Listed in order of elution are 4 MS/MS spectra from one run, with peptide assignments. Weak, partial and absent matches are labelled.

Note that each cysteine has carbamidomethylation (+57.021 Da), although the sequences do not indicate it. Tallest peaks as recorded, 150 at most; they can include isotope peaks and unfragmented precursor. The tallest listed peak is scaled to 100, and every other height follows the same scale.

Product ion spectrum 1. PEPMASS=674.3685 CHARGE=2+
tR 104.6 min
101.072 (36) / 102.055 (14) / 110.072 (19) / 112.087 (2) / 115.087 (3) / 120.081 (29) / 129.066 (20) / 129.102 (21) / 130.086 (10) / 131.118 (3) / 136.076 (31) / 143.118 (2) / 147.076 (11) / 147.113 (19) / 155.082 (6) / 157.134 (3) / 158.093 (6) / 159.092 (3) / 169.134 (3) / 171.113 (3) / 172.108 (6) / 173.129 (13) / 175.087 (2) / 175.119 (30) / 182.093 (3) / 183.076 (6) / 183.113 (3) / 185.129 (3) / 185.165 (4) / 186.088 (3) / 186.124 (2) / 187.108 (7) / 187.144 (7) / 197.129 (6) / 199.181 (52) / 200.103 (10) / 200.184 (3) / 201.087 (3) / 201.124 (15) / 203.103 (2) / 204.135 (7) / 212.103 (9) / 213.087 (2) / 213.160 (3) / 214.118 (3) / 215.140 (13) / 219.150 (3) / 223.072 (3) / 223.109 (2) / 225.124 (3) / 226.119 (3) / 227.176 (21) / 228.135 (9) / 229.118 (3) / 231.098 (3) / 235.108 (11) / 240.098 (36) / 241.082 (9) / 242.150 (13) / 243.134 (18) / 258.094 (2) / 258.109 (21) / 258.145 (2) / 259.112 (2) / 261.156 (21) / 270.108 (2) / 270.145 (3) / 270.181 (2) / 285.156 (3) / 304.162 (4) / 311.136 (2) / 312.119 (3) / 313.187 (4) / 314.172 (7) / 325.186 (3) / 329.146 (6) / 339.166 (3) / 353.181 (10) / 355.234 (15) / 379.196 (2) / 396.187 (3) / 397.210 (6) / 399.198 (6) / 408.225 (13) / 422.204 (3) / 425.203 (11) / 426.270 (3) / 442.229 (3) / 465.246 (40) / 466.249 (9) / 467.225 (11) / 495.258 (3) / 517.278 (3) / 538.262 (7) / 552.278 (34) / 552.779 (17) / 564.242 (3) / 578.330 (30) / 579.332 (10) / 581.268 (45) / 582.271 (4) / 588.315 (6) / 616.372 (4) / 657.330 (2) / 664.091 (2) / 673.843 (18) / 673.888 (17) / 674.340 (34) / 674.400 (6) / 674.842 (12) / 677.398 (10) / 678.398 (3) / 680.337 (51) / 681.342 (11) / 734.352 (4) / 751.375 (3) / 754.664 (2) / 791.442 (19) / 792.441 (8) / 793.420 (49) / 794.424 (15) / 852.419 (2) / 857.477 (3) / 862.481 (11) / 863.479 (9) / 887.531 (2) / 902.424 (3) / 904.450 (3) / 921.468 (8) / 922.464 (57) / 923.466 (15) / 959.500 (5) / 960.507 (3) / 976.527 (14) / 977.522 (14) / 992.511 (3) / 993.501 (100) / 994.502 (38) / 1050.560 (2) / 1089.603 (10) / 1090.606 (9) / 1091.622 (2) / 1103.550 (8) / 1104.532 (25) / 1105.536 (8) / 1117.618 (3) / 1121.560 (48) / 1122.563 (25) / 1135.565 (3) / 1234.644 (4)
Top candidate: LLQAELVNYER
Match confidence: firm
Identified fragments: 175.12 = y1; 304.16 = y2; 467.23 = y3; 581.27 = y4; 680.34 = y5; 793.42 = y6; 397.21 = y6 2+; 922.46 = y7; 993.50 = y8; 1121.56 = y9; 1234.64 = y10; 227.18 = b2; 355.23 = b3; 426.27 = b4; 158.09 = y1-NH3; 564.24 = y4-NH3; 904.45 = y7-H2O; 1103.55 = y9-H2O; 1104.53 = y9-NH3; 552.28 = y9-H2O 2+; 199.18 = a2; 172.11 = int(QA-CO); 183.08 = int(AE-H2O); 185.17 = int(LV-CO); 186.12 = int(VN-CO); 200.10 = int(QA); 201.09 = int(AE); 213.16 = int(LV); 214.12 = int(VN); 215.14 = int(EL-CO); 225.12 = int(EL-H2O); 242.15 = int(LQ); 243.13 = int(EL); 311.14 = int(QAE-H2O); 313.19 = int(LQA); 314.17 = int(AEL); 329.15 = int(QAE); 442.23 = int(LQAE); 101.07 = Imm-Q; 102.06 = Imm-E; 112.09 = Imm-R-NH3; 136.08 = Imm-Y; 200.18 = a2 iso1; 552.78 = y9-H2O 2+ iso1; 582.27 = y4 iso1; 681.34 = y5 iso1; 794.42 = y6 iso1; 923.47 = y7 iso1; 994.50 = y8 iso1; 1105.54 = y9-NH3 iso1; 1122.56 = y9 iso1

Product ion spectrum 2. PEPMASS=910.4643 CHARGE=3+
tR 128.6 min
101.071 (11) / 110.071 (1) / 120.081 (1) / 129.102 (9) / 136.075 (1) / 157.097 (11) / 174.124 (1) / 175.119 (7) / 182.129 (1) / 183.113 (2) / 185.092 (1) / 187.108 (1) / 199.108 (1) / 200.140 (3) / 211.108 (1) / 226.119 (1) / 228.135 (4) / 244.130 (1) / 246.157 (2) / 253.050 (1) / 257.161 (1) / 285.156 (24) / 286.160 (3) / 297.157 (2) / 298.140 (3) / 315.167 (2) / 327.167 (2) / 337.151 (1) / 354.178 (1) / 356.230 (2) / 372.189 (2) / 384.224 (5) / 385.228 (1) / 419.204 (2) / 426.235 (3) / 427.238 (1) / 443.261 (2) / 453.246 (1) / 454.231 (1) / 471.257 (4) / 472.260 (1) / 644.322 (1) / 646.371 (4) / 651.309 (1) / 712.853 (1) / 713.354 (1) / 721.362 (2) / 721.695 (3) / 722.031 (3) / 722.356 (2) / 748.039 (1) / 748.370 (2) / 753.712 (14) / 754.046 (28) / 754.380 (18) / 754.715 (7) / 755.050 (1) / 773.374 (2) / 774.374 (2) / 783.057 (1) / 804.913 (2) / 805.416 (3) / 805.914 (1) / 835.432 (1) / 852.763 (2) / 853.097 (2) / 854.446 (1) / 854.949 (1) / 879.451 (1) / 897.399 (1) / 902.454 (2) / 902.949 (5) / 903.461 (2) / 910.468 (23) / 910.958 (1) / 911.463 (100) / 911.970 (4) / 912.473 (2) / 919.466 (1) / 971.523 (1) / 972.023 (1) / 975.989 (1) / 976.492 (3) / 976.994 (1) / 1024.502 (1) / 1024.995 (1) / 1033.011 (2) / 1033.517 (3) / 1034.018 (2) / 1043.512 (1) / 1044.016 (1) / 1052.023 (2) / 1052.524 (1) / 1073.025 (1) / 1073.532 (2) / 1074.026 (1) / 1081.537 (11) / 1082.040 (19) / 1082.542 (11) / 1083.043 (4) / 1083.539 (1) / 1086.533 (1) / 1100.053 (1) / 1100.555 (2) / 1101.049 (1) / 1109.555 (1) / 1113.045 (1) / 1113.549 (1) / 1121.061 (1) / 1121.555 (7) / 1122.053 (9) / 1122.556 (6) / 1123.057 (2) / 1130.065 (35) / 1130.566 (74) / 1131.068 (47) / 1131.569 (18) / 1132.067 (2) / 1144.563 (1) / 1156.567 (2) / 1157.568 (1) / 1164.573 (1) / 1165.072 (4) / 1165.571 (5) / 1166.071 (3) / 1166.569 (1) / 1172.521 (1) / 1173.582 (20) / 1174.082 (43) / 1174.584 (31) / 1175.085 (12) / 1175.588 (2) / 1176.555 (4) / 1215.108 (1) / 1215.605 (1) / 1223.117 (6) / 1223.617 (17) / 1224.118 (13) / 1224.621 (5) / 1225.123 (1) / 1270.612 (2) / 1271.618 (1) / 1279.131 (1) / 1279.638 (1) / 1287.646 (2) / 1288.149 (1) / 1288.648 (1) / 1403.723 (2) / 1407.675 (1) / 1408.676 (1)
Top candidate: GVQVSPPNENVAIHNPFRPWWER
Match confidence: firm
Identified fragments: 175.12 = y1; 773.37 = y5; 1287.65 = y9; 644.32 = y9 2+; 712.85 = y10 2+; 804.91 = y12 2+; 854.45 = y13 2+; 975.99 = y15 2+; 1033.01 = y16 2+; 1081.54 = y17 2+; 1130.07 = y18 2+; 1223.12 = y20 2+; 157.10 = b2; 285.16 = b3; 384.22 = b4; 471.26 = b5; 1121.56 = b11; 1156.57 = y8-NH3; 1270.61 = y9-NH3; 1407.68 = y10-NH3; 902.95 = y14-NH3 2+; 1024.50 = y16-NH3 2+; 1073.03 = y17-NH3 2+; 1121.06 = y18-H2O 2+; 1164.57 = y19-H2O 2+; 1165.07 = y19-NH3 2+; 453.25 = b5-H2O; 454.23 = b5-NH3; 129.10 = a2; 257.16 = a3; 356.23 = a4; 443.26 = a5; 910.47 = parent 3+; 297.16 = int(QVS-H2O); 315.17 = int(QVS); 651.31 = int(PPNENV); 101.07 = Imm-Q; 110.07 = Imm-H; 120.08 = Imm-F; 286.16 = b3 iso1; 385.23 = b4 iso1; 472.26 = b5 iso1; 713.35 = y10 2+ iso1; 774.37 = y5 iso1; 805.42 = y12 2+ iso1; 805.91 = y12 2+ iso2; 854.95 = y13 2+ iso1; 1025.00 = y16-NH3 2+ iso1; 1033.52 = y16 2+ iso1; 1034.02 = y16 2+ iso2; 1073.53 = y17-NH3 2+ iso1; 1074.03 = y17-NH3 2+ iso2; 1082.04 = y17 2+ iso1; 1082.54 = y17 2+ iso2; 1083.04 = y17 2+ iso3; 1122.56 = b11 iso1; 1130.57 = y18 2+ iso1; 1131.07 = y18 2+ iso2; 1131.57 = y18 2+ iso3; 1157.57 = y8-NH3 iso1; 1165.57 = y19-NH3 2+ iso1; 1166.07 = y19-NH3 2+ iso2; 1166.57 = y19-NH3 2+ iso3; 1223.62 = y20 2+ iso1; 1224.12 = y20 2+ iso2; 1224.62 = y20 2+ iso3; 1271.62 = y9-NH3 iso1; 1288.65 = y9 iso1; 1408.68 = y10-NH3 iso1

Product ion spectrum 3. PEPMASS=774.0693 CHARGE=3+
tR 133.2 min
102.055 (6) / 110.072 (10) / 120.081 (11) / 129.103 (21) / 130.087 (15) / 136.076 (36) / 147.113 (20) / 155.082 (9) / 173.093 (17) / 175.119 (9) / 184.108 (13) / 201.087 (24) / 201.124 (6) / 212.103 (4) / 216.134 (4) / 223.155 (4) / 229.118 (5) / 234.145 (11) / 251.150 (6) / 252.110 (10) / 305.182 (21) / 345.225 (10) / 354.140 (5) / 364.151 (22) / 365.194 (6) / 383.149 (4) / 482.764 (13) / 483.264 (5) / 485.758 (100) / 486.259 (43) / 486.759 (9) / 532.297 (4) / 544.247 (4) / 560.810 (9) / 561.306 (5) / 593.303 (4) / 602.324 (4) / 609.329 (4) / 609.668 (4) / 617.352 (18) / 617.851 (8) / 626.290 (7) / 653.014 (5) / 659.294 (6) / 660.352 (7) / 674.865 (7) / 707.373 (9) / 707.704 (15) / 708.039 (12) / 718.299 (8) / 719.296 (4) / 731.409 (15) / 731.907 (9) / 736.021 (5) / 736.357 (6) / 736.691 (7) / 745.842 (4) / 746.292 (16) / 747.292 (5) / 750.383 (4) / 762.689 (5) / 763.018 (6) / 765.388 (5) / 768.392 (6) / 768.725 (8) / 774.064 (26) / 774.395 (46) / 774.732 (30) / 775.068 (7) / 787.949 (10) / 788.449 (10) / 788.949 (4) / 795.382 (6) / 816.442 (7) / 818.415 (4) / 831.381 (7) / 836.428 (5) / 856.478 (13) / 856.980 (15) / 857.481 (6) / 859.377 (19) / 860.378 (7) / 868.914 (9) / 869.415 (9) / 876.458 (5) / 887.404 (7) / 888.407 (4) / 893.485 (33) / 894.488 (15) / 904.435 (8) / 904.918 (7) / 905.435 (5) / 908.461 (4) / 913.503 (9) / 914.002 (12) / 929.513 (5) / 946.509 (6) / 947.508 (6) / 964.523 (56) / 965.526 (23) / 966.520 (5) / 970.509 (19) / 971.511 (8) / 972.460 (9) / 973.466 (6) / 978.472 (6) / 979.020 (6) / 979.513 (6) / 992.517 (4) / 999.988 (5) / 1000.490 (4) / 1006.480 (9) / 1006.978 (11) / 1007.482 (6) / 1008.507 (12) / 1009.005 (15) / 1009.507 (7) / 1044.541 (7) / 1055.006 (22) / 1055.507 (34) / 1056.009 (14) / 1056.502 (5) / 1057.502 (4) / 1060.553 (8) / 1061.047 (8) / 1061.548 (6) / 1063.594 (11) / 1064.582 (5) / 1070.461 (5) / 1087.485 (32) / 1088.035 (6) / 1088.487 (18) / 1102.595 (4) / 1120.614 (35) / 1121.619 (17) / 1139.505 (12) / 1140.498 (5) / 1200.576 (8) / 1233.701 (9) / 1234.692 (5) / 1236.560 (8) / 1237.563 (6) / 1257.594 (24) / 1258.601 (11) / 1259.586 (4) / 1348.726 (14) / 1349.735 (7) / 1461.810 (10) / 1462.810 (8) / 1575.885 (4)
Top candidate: AEYMNHLIDIGVAGFRLDASK
Match confidence: tentative
Other contenders: AEYMNHLIDIGVAGFRIDASK, tentative
Leucine and isoleucine cannot be told apart here.
Identified fragments (best match): 147.11 = y1; 234.15 = y2; 305.18 = y3; 893.49 = y8; 964.52 = y9; 482.76 = y9 2+; 1063.59 = y10; 532.30 = y10 2+; 1120.61 = y11; 560.81 = y11 2+; 1233.70 = y12; 617.35 = y12 2+; 1348.73 = y13; 674.87 = y13 2+; 1461.81 = y14; 731.41 = y14 2+; 787.95 = y15 2+; 856.48 = y16 2+; 913.50 = y17 2+; 979.02 = y18 2+; 653.01 = y18 3+; 1060.55 = y19 2+; 707.37 = y19 3+; 750.38 = y20 3+; 201.09 = b2; 364.15 = b3; 746.29 = b6; 859.38 = b7; 972.46 = b8; 1087.49 = b9; 544.25 = b9 2+; 1200.58 = b10; 1257.59 = b11; 1008.51 = b18 2+; 129.10 = y1-H2O; 130.09 = y1-NH3; 216.13 = y2-H2O; 876.46 = y8-NH3; 946.51 = y9-H2O; 1102.60 = y11-H2O; 970.51 = y18-NH3 2+; 1070.46 = b9-NH3; 999.99 = b18-NH3 2+; 173.09 = a2; 718.30 = a6; 831.38 = a7; 768.39 = parent-NH3 3+; 774.06 = parent 3+; 201.12 = int(ID-CO); 223.16 = int(HL-CO); 229.12 = int(ID); 251.15 = int(HL); 252.11 = int(NH); 365.19 = int(NHL); 383.15 = int(MNH); 102.06 = Imm-E; 110.07 = Imm-H; 120.08 = Imm-F; 136.08 = Imm-Y; 483.26 = y9 2+ iso1; 617.85 = y12 2+ iso1; 707.70 = y19 3+ iso1; 708.04 = y19 3+ iso2; 719.30 = a6 iso1; 731.91 = y14 2+ iso1; 747.29 = b6 iso1; 768.73 = parent-NH3 3+ iso1; 774.40 = parent 3+ iso1; 774.73 = parent 3+ iso2; 775.07 = parent 3+ iso3; 788.45 = y15 2+ iso1; 788.95 = y15 2+ iso2; 856.98 = y16 2+ iso1; 857.48 = y16 2+ iso2; 860.38 = b7 iso1; 894.49 = y8 iso1; 914.00 = y17 2+ iso1; 947.51 = y9-H2O iso1; 965.53 = y9 iso1; 973.47 = b8 iso1; 979.51 = y18 2+ iso1; 1000.49 = b18-NH3 2+ iso1; 1009.01 = b18 2+ iso1; 1009.51 = b18 2+ iso2; 1061.05 = y19 2+ iso1; 1061.55 = y19 2+ iso2; 1088.49 = b9 iso1; 1121.62 = y11 iso1; 1258.60 = b11 iso1; 1349.74 = y13 iso1; 1462.81 = y14 iso1

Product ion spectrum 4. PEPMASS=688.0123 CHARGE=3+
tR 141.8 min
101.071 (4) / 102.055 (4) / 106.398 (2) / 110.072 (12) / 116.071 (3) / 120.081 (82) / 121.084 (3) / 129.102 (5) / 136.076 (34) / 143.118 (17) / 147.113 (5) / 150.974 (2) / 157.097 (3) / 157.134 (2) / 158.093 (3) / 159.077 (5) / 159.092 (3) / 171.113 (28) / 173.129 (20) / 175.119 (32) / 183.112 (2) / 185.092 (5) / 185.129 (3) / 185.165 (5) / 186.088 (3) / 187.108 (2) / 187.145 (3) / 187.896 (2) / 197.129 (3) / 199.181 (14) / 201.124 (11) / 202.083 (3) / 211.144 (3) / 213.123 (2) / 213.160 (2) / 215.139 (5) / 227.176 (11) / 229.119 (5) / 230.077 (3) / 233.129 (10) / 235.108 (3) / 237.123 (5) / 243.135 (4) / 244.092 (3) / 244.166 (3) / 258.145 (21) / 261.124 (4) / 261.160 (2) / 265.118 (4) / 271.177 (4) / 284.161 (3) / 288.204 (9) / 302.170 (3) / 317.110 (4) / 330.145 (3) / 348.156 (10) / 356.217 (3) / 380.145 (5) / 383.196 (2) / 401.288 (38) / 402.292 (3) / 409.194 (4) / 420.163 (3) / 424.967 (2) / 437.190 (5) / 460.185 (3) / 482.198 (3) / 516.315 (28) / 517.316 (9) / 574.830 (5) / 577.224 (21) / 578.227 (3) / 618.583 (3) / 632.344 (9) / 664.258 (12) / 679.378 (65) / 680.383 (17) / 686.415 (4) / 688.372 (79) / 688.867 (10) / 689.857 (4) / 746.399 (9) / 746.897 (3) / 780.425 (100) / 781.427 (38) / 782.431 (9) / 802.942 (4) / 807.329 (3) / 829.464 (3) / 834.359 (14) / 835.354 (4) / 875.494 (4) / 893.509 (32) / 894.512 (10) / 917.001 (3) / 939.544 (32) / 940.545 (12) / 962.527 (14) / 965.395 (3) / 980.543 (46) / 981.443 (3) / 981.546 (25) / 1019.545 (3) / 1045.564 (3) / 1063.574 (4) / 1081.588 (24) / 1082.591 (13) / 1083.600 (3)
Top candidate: VASPYSNDFTSLTYDLIR
Match confidence: firm
Identified fragments: 175.12 = y1; 288.20 = y2; 401.29 = y3; 516.32 = y4; 679.38 = y5; 780.43 = y6; 893.51 = y7; 980.54 = y8; 1081.59 = y9; 171.11 = b2; 258.15 = b3; 834.36 = b8; 158.09 = y1-NH3; 271.18 = y2-NH3; 875.49 = y7-H2O; 962.53 = y8-H2O; 1063.57 = y9-H2O; 143.12 = a2; 157.10 = int(SP-CO); 159.08 = int(AS); 173.13 = int(SL-CO); 183.11 = int(SL-H2O); 185.09 = int(SP); 187.15 = int(LT-CO); 197.13 = int(LT-H2O); 199.18 = int(LI-CO); 201.12 = int(SL); 202.08 = int(SN); 215.14 = int(LT); 227.18 = int(LI); 229.12 = int(DL); 230.08 = int(ND); 233.13 = int(PY-CO); 237.12 = int(TY-CO); 261.12 = int(PY); 265.12 = int(TY); 284.16 = int(TSL-H2O); 302.17 = int(TSL); 317.11 = int(SND); 330.15 = int(SPY-H2O); 348.16 = int(SPY); 380.15 = int(TYD); 577.22 = int(PYSND); 120.08 = Imm-F; 136.08 = Imm-Y; 121.08 = Imm-F iso1; 402.29 = y3 iso1; 517.32 = y4 iso1; 578.23 = int(PYSND) iso1; 680.38 = y5 iso1; 781.43 = y6 iso1; 782.43 = y6 iso2; 894.51 = y7 iso1; 981.55 = y8 iso1; 1082.59 = y9 iso1; 1083.60 = y9 iso2

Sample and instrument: Origin (species): Homo sapiens. Recorded for this sample: material: stimulated saliva; extract: LysC and trypsin digest; method: nano-LC C18 reversed phase, Q Exactive HF, top12 DDA HCD. Fragmented using HCD.